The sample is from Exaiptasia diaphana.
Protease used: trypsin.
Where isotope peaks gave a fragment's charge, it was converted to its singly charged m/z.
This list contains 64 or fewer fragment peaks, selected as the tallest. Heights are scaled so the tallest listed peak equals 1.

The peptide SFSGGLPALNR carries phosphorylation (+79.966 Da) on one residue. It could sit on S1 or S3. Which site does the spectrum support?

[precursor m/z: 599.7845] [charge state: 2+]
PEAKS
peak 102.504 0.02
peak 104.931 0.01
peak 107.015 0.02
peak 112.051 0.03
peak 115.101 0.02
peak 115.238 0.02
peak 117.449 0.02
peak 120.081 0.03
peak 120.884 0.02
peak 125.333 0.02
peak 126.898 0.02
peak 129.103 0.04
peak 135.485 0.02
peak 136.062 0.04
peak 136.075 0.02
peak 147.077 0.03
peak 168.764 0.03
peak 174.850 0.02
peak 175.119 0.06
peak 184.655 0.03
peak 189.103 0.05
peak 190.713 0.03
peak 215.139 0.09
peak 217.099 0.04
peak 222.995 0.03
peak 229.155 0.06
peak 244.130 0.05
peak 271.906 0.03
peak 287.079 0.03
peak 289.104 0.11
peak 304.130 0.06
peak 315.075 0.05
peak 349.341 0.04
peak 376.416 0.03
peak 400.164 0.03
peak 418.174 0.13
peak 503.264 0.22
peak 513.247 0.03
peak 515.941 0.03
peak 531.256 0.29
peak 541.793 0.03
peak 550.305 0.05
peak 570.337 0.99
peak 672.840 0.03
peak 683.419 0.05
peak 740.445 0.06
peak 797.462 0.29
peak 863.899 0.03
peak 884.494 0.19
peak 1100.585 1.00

Answer: S1 (S(+79.97)FSGGLPALNR). Compatible with b2 at 315.075 and y9 at 884.494: S1. Not compatible: S3.

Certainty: firm, 99%
What each peak is: 120.081 imm(F); 175.119 y1; 217.099 b2-H3PO4; 287.079 a2; 304.130 b3-H3PO4; 315.075 b2; 418.174 b5-H3PO4; 531.256 b6-H3PO4; 570.337 y5; 683.419 y6; 740.445 y7; 797.462 y8; 884.494 y9